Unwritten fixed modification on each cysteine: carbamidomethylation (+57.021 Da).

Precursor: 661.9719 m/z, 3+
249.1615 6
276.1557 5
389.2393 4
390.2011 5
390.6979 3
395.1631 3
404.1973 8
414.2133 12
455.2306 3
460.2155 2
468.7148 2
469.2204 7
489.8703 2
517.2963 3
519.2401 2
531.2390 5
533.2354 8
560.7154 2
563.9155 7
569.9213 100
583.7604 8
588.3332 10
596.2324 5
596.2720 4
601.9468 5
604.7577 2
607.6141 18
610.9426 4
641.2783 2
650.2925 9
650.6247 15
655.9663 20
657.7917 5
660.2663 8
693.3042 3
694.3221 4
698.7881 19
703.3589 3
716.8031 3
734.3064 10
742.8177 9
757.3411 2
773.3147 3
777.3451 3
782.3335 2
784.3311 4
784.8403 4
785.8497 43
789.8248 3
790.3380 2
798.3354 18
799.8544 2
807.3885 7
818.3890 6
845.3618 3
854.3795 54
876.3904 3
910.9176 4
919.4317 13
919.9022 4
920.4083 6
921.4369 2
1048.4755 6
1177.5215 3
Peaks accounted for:
m/z 276.16: y2
m/z 389.24: y3
m/z 517.30: y4
m/z 588.33: y5
m/z 703.36: y6
m/z 818.39: y7
m/z 919.43: y8
m/z 460.22: y8 2+
m/z 1048.48: y9
m/z 1177.52: y10
m/z 657.79: y11 2+
m/z 693.30: y12 2+
m/z 757.34: y13 2+
m/z 785.85: y14 2+
m/z 854.38: y15 2+
m/z 569.92: y15 3+
m/z 910.92: y16 2+
m/z 607.61: y16 3+
m/z 414.21: b3
m/z 807.39: b7
m/z 404.20: b7 2+
m/z 468.71: b8 2+
m/z 533.24: b9 2+
m/z 583.76: b10 2+
m/z 641.28: b11 2+
m/z 698.79: b12 2+
m/z 734.31: b13 2+
m/z 798.34: b14 2+
m/z 777.35: y14-NH3 2+
m/z 845.36: y15-H2O 2+
m/z 789.82: b14-NH3 2+
m/z 249.16: a2
m/z 655.97: precursor-H2O 3+
Assignment: YLHGQAHEETDDAQIEK
Chance of being right: 99%
Mods: none | Chemical formula: C84H126N24O32 | Precursor error: -1.6 ppm | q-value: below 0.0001 | Residues whose order the peaks leave open: E16-K17

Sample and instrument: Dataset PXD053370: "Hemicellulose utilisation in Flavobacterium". The biological source of the sample is Flavobacterium sp. F52. Experimental condition: material: whole cells; medium: minimal A medium with glucose. Cleaved with trypsin. The instrument used was Orbitrap Fusion.